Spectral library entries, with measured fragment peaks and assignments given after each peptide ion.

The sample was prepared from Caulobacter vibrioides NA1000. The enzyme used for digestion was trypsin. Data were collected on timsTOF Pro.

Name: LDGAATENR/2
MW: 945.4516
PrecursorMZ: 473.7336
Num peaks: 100
229.117 92 b2
251.079 68
255.138 30
268.141 38
274.190 22
283.135 22
284.127 32
287.079 26
289.161 130 y2
295.647 47 y5++
311.169 28
311.208 39
315.132 35 DGAA internal
316.070 39
329.187 39
329.618 27
338.186 23
346.181 55
346.613 31
347.099 48
357.175 33 b4
360.634 32
363.134 27
364.690 26
367.204 41
371.135 34
372.589 30
376.094 45
377.997 34
379.109 27
382.208 29
383.172 55
383.196 26
383.608 39
384.157 35
384.592 27
386.607 37
387.903 31
394.169 34
395.195 24
400.216 34
412.138 45
415.507 38
416.631 29
418.201 114 y3
419.124 37
421.608 22
423.235 29
424.128 35
429.670 41
431.191 28
432.221 36
434.139 30
442.640 31
442.730 31
449.207 33
454.141 23
464.727 33 precursor-H2O++
464.758 26
467.226 43
483.259 37
485.179 31
487.226 45
501.235 42 y4-H2O
506.194 38
519.251 392 y4
528.214 28
528.232 29
529.310 24
530.217 28
530.254 28
535.241 59
546.263 80
556.130 31
571.272 164
572.260 94
584.290 23
590.242 27
590.291 975 y5
606.097 24
617.300 45
618.278 42
621.108 30
624.226 24
627.284 35
661.324 168 y6
662.295 26
672.197 30
678.320 86
689.164 23
698.305 49
700.341 92 y7-H2O
718.348 960 y7
723.234 27
764.342 48
797.349 107
815.370 132 y8-H2O
816.341 46 y8-NH3
833.378 999 y8
843.354 104
Probability correct: 99%

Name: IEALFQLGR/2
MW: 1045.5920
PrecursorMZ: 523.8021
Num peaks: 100
173.019 17
215.134 55 a2
219.110 58
232.138 71 y2
241.150 164
244.135 56
259.109 65
262.087 96
286.151 93
330.789 16
345.220 43 y3
346.232 54
346.433 84
364.726 59
372.796 17
373.136 62
373.788 110
375.931 17
388.093 49
390.249 77
396.243 101
400.726 70
400.795 42
408.315 120
411.534 161
422.808 59
424.744 49
430.090 77
437.736 109
443.797 94
445.790 87
446.235 59 FQLG internal
446.794 999
451.758 56
452.748 93
462.885 98
464.802 32
473.279 93 y4
483.897 91
484.221 48
484.329 52
502.325 64
502.726 33
506.753 93
525.760 74
526.287 100
528.177 51
529.306 52
545.346 71
561.175 36
565.268 78
569.813 67
604.332 33
610.213 75
611.841 67
613.299 78
615.403 81
615.426 55
617.310 84
617.428 64
620.345 387 y5
620.370 71
623.328 23
625.314 35
632.924 33
650.348 139
662.356 59
675.979 17
707.412 20
715.432 39
716.402 56 y6-NH3
721.357 49
726.406 43
733.436 198
747.464 38
748.417 67
749.396 78
750.346 62
755.238 30
756.352 70
758.448 20
776.323 41
804.472 711 y7
811.867 90
825.414 85
830.480 59
834.487 38
834.513 104
839.398 22
846.448 127
859.497 103
861.387 54
863.457 162
909.438 43
915.499 19 y8-H2O
916.500 56
933.507 224 y8
935.463 94
936.449 94
1006.015 17
Probability correct: 99%

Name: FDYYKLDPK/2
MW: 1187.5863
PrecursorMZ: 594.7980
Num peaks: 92
209.126 91
217.092 40
226.151 80
244.164 499 y2
247.145 22
263.105 201 b2
270.179 16
279.098 30 DY internal
292.164 106 YK internal
339.206 34
357.210 241
359.193 53 y3
385.208 113
397.134 32
398.170 41 a3
399.159 26
400.169 20
404.192 31
426.163 217 b3
428.172 17
429.825 22
453.192 27
454.262 43 y4-H2O
455.234 40 y7-NH3++
463.726 40
465.255 32
472.279 83 y4
474.281 18
475.264 22
484.258 32
505.266 29
513.754 46
520.260 68
520.278 143 YKLD internal
521.269 181 y8++
521.749 30 b8++
523.364 16
530.287 24
539.328 32
541.180 11
543.207 47
544.736 34
547.308 24
553.236 32
560.305 35
561.229 160
561.244 87
568.310 16
569.325 35
580.236 12
583.295 35
589.234 20 b4
590.232 89
596.826 43
600.376 56 y5
601.349 35
635.298 34
641.342 46
644.386 26
655.175 12
656.351 35
683.338 262
683.369 24
683.796 18
684.363 18
717.310 34
717.336 77 b5
720.026 22
745.412 32 y6-H2O
751.368 22
752.397 34
763.436 341 y6
764.371 14
764.429 32
787.359 23
798.366 153
801.291 14
812.387 99 b6-H2O
830.391 60
830.410 152 b6
895.404 24
911.391 34
915.482 21
926.504 118 y7
945.394 20
945.428 999 b7
945.467 12
1005.458 22
1041.521 291 y8
1043.557 32
1170.582 106
1188.602 429 precursor
Probability correct: 99%